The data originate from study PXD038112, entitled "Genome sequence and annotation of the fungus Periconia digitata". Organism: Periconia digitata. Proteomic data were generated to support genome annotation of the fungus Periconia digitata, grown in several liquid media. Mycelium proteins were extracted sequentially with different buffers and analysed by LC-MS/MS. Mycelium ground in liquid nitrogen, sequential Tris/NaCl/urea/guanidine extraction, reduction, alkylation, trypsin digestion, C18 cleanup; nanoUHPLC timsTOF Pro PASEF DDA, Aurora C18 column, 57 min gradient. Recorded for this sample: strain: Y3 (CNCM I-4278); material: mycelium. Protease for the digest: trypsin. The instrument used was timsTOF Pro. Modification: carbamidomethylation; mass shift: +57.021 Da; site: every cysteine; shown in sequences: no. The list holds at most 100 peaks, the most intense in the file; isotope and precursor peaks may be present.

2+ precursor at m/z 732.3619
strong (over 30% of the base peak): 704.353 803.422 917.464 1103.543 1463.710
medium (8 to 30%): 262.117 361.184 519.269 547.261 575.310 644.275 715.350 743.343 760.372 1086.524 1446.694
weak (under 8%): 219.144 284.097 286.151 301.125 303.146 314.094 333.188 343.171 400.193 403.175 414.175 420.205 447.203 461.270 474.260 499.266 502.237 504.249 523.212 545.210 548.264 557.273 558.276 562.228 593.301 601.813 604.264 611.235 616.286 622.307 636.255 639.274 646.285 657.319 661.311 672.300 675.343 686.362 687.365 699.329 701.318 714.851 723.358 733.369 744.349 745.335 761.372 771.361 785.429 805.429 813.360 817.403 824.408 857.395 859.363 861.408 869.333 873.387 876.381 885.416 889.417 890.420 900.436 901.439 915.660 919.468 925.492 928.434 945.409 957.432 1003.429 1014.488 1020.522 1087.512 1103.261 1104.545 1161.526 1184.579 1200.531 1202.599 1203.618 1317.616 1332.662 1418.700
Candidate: GGFVWNVENGGTVK
ID confidence: almost certain
Alternatives: none in contention
Chemical formula: C66H98N18O20 | Intensity explained: 69% | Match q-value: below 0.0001 | From protein: Phosphatidylserine decarboxylase proenzyme 1, mitochondrial (PSD1, A0A9W4UL96) | Residues: 514-527 | Species: Periconia digitata | Order not shown by the fragments: G10-V13
Marked peaks: b3 262.117 | internal VW 286.151 | a4 333.188 | b4-H2O 343.171 | b4 361.184 | internal VWN 400.193 | y5 461.270 | internal VWNV 499.266 | a5 519.269 | b5 547.261 | b5 isotope 548.264 | y6 575.310 | y11-NH3²⁺ 593.301 | y11²⁺ 601.813 | b6-NH3 644.275 | b6 661.311 | y12²⁺ 675.343 | y7 704.353 | prec-H2O²⁺ 723.358 | b7-NH3 743.343 | b7-NH3 isotope 744.349 | b7 760.372 | b7 isotope 761.372 | y8 803.422 | b8 889.417 | b8 isotope 890.420 | y9-NH3 900.436 | y9-NH3 isotope 901.439 | y9 917.464 | y10-NH3 1086.524 | y10 1103.543 | y10 isotope 1104.545 | b12-H2O 1200.531 | b13 1317.616 | y12-NH3 1332.662